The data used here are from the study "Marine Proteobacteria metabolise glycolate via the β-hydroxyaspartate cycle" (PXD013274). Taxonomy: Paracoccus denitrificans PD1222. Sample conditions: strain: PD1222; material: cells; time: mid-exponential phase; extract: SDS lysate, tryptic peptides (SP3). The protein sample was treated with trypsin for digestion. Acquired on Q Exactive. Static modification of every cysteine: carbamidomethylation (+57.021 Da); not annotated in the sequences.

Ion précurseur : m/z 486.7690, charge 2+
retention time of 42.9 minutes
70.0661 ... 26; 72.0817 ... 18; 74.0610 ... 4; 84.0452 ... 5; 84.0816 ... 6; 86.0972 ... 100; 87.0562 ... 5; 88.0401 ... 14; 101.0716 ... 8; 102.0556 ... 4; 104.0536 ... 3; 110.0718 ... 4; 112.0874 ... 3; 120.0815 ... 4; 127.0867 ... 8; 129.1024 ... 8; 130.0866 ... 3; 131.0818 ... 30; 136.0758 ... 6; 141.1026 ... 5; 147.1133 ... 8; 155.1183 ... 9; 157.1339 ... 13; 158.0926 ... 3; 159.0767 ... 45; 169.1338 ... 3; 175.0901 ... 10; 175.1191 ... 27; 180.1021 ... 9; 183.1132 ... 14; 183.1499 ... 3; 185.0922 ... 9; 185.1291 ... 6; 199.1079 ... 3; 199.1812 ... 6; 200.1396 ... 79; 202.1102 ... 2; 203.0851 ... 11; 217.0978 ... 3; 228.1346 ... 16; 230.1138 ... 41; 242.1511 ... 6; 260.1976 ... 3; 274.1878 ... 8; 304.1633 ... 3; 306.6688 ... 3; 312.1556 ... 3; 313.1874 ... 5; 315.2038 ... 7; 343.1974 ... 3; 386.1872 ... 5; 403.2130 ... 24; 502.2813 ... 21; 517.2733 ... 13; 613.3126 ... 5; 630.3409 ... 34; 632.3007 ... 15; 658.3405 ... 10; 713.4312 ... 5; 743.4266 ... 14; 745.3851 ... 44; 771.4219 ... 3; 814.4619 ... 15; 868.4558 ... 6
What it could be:
- SAALQVPMR	secure
Elemental formula: C41H73N13O12S; Theoretical neutral mass: 971.5222 Da; Bonds covered: 6 of 8; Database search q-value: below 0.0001; Taxon: Paracoccus denitrificans; Measured neutral mass: 971.523 Da
Peak assignments:
imm(P): 70.0661
imm(V): 72.0817
imm(Q-NH3): 84.0452
imm(L/I): 86.0972
imm(Q): 101.0716
imm(M): 104.0536
imm(R-NH3): 112.0874
a2+: 131.0818
AL-CO internal: 157.1339
y1-NH3+: 158.0926
b2+: 159.0767
y1+: 175.1191
AL internal: 185.1291
QV-CO internal: 200.1396
QV internal: 228.1346
b3+: 230.1138
LQ internal: 242.1511
ALQ internal: 313.1874
a4+: 315.2038
b4+: 343.1974
y3-NH3+: 386.1872
y3+: 403.2130
y4+: 502.2813
y5-NH3+: 613.3126
y5+: 630.3409
y6+: 743.4266
y7+: 814.4619